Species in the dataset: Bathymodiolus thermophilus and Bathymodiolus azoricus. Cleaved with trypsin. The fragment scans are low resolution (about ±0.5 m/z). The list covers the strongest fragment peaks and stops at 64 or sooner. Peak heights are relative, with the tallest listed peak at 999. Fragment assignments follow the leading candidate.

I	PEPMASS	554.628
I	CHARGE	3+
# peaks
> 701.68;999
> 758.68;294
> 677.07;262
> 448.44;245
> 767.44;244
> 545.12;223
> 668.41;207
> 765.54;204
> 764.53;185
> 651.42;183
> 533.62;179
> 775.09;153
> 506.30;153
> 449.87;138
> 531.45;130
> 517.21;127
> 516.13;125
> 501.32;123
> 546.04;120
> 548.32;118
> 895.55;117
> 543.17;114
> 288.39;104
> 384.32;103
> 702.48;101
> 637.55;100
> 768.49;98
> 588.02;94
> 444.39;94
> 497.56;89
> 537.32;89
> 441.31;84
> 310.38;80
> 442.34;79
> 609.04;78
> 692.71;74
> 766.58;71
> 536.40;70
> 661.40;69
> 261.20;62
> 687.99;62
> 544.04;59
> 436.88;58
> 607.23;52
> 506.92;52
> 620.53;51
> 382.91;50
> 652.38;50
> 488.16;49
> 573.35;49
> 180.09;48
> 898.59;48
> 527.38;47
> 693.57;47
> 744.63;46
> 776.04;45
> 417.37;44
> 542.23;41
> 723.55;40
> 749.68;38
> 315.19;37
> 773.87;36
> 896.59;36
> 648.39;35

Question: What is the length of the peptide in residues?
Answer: A total of 13 residues.

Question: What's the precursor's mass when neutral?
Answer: 1660.862 Da, which is the difference m/z − 1.00728 multiplied by 3.

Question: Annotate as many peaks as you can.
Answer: b2 (261.20); y2 (288.39); y3 (417.37); b7++ (436.88); y7-H2O++ (444.39); b4 (488.16); b8++ (501.32); y12+++ (517.21); y8++ (531.45); y4 (548.32); y9++ (588.02); y10++ (637.55); y5 (661.40); b11++ (687.99); y11++ (701.68); b12++ (744.63); y12++ (775.09)

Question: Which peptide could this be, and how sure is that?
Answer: LM(+15.99)QVIRDELMEIR
How sure: 0.99

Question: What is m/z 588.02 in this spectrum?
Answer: Assignment for m/z 588.02: y9++, i.e. the last 9 residues (IRDELMEIR), charge 2+.

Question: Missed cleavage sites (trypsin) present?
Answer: No cut occurred after R6, so the count is 1.

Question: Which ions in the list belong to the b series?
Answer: b2, b4, b7, b8, b11 and b12.